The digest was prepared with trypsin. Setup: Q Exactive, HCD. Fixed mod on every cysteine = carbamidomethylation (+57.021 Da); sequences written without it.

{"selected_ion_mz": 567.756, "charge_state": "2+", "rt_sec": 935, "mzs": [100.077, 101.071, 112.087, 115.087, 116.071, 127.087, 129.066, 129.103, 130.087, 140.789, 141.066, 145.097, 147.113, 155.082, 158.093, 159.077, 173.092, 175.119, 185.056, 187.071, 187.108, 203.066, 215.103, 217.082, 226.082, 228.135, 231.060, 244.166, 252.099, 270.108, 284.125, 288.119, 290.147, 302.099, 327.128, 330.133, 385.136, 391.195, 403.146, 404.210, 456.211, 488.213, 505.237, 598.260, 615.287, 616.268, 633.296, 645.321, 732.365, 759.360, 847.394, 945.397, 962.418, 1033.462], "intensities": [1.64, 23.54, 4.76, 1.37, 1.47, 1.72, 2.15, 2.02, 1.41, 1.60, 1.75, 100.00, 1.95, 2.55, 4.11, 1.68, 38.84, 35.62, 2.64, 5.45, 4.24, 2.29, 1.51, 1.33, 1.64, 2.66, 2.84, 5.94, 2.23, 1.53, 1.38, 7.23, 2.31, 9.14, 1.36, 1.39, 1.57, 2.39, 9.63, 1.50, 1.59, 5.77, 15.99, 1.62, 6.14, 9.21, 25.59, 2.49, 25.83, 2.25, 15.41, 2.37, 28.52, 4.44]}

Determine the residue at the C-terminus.
It is arginine (R).

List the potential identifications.
TADDVQNTDR [99%]

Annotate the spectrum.
- 101.071: immonium Q
- 112.087: immonium R-NH3
- 145.097: a2
- 155.082: b2-H2O
- 158.093: y1-NH3
- 159.077: int(AD-CO)
- 173.092: b2
- 175.119: y1
- 187.071: int(AD)
- 187.108: int(DV-CO)
- 203.066: int(DD-CO)
- 215.103: int(DV)
- 217.082: int(TD)
- 228.135: int(VQ)
- 231.060: int(DD)
- 270.108: b3-H2O
- 288.119: b3
- 290.147: y2
- 302.099: int(ADD)
- 330.133: int(DDV)
- 385.136: b4-H2O
- 391.195: y3
- 403.146: b4
- 488.213: y4-NH3
- 505.237: y4
- 615.287: y5-H2O
- 616.268: y5-NH3
- 633.296: y5
- 732.365: y6
- 847.394: y7
- 945.397: y8-NH3
- 962.418: y8
- 1033.462: y9